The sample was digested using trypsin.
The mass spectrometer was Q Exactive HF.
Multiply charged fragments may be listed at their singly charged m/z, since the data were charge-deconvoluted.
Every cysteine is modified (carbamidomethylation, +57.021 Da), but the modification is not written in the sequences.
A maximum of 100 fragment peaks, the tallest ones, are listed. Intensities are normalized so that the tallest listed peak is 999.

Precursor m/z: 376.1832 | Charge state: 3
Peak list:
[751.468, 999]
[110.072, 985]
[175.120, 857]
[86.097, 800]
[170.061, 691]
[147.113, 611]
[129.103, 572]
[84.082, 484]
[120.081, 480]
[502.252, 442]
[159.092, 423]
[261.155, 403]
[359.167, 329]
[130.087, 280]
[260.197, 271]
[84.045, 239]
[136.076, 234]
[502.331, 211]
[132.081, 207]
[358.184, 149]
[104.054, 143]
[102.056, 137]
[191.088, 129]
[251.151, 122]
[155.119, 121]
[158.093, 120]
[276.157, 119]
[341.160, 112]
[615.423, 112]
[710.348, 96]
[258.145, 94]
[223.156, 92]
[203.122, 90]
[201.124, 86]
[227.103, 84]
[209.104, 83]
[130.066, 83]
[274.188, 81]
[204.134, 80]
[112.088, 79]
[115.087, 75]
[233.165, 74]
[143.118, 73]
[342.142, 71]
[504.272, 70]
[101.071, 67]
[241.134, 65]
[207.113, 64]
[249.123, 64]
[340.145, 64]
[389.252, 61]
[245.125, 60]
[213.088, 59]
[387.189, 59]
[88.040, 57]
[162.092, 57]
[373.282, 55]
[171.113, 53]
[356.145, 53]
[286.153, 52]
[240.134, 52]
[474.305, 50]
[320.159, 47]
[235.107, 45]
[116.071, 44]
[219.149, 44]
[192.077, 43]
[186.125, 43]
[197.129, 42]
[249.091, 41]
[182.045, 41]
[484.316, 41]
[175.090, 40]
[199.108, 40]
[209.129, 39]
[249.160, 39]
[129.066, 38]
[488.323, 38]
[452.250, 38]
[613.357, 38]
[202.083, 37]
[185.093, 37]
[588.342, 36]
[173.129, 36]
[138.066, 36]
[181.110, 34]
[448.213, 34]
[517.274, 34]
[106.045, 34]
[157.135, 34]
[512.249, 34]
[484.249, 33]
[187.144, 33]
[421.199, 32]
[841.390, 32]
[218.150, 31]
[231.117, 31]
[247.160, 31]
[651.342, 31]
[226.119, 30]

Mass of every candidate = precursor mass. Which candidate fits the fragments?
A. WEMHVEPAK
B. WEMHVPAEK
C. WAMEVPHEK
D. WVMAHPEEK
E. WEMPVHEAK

Answer: D
Tally of matched b and y ions: 2 for A, 2 for B, 3 for C, 8 for D and 3 for E.

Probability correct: 99%
Fragment assignments:
147.113	y1 +K
276.157	y2 +E
502.252	y4 +PE
320.159	y5++ +H
710.348	y6 +A
841.390	y7 +M
421.199	y7++
286.153	b2 +WV
129.103	y1-H2O
130.087	y1-NH3
258.145	y2-H2O
387.189	y3-H2O
340.145	int(MAH)
356.145	int(PEE)
84.045	E-H2O immonium
84.082	K-NH3 immonium
102.056	E immonium
104.054	M immonium
110.072	H immonium
159.092	W immonium